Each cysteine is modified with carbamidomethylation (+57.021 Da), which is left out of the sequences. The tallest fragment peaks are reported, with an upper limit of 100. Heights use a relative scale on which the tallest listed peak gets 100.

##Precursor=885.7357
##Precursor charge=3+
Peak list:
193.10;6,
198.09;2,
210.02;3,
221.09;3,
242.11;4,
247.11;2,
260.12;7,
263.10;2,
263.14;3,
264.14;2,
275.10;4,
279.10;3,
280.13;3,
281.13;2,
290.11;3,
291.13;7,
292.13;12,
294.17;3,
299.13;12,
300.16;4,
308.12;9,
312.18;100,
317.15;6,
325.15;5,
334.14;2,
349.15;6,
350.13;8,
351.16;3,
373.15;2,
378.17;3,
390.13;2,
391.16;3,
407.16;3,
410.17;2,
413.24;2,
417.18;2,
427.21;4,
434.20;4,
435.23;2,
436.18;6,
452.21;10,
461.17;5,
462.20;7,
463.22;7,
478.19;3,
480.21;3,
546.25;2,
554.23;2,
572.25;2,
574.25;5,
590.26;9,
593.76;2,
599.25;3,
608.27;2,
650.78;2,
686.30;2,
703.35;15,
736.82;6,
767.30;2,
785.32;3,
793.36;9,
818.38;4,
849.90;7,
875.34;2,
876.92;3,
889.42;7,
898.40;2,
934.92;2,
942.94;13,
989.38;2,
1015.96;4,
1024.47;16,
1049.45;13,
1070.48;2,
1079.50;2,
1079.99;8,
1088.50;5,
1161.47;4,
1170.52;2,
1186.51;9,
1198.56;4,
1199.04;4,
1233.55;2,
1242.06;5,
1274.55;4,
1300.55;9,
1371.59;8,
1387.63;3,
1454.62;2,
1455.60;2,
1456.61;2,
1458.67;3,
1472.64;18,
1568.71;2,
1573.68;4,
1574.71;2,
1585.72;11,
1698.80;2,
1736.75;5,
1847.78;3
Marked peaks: y2 +HR at 312.18, y3 +D at 427.21, y4 +Y at 590.26, y5 +L at 703.35, y6 +D at 818.38, y7 +A at 889.42, y8 +C at 1049.45, y9 +H at 1186.51, y9^2+ at 593.76, y10 +N at 1300.55, y10^2+ at 650.78, y12 +AT at 1472.64, y12^2+ at 736.82, y13 +I at 1585.72, y13^2+ at 793.36, y14 +I at 1698.80, y14^2+ at 849.90, y16^2+ +DA at 942.94, y17^2+ +Y at 1024.47, y18^2+ +Q at 1088.50, y21^2+ +SGY at 1242.06, b3 +TAS at 260.12, b4 +G at 317.15, b5 +Y at 480.21, b6 +Q at 608.27, b10 at 1070.48, y2-H2O at 294.17, y3-NH3 at 410.17, y4-H2O at 572.25, y12-H2O at 1454.62, y12-NH3 at 1455.60, y15-NH3^2+ at 876.92, y17-NH3^2+ at 1015.96, y18-H2O^2+ at 1079.50, y18-NH3^2+ at 1079.99, y21-NH3^2+ at 1233.55, b3-H2O at 242.11, b4-H2O at 299.13, b5-H2O at 462.20, a5 at 452.21, internal GY-CO at 193.10, internal GY at 221.09, internal YQ-CO at 264.14, internal YD at 279.10, internal SGY-H2O at 290.11, internal YQ at 292.13, internal DAI at 300.16, internal SGY at 308.12, internal GYQ at 349.15, internal YDA at 350.13, internal QYD at 407.16, internal DAII at 413.24, internal SGYQ at 436.18, internal YDAI at 463.22, internal QYDA at 478.19, y12-NH3 isotope at 1456.61
Possible identities:
1. TASGYQYDAIIATNHCADLYDHR [0.98]
Formula: C114H167N33O39S; Calculated monoisotopic mass: 2654.1820 Da; Measured neutral mass: 2654.185 Da; Order taken from the database: T1-A2, D8-A9, A12-T13, H22-R23

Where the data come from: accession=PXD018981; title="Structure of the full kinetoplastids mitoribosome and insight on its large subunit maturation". Organisms in this study: Leishmania tarentolae and Trypanosoma cruzi cruzi. The spectra were recorded on Q Exactive.